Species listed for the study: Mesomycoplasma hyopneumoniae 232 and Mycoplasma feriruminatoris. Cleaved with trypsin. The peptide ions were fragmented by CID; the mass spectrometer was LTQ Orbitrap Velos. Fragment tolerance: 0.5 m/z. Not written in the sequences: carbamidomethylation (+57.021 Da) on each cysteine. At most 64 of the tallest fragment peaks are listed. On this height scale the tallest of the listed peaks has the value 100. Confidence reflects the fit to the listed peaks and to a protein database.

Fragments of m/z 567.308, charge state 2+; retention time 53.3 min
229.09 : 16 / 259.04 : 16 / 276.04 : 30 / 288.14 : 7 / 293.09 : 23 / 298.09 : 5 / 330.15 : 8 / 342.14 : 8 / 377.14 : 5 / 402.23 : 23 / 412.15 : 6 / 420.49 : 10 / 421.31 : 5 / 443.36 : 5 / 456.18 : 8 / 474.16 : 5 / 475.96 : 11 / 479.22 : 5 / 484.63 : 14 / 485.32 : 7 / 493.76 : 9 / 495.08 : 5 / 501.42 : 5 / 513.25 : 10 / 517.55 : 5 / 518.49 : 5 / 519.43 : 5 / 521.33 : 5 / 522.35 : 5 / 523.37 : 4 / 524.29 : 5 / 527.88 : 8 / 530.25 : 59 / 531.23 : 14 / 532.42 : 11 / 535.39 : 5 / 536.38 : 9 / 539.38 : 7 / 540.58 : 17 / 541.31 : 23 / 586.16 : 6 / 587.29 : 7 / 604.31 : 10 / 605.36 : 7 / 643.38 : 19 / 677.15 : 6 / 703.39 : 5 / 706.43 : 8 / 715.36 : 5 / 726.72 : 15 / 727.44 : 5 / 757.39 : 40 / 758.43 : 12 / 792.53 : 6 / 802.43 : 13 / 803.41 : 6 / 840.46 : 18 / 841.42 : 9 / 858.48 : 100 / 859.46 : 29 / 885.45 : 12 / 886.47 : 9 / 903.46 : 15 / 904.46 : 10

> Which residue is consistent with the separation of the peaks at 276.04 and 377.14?
The match is threonine (T): gap 101.10, residue mass 101.05.

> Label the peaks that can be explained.
858.48 [y7], 530.25 [y4], 757.39 [y6], 276.04 [b2], 859.46 [y7+i], 402.23 [y3], 643.38 [y5], 840.46 [y7-H2O], 259.04 [b2-NH3], 531.23 [y4+i], 758.43 [y6+i], 513.25 [y4-NH3], 604.31 [b5], 493.76 [y8^2], 587.29 [b5-NH3], 288.14 [y2], 377.14 [b3], 715.36 [b6-NH3], 474.16 [b4-NH3]

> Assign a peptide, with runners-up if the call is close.
#1 FQTNIQNLR (high)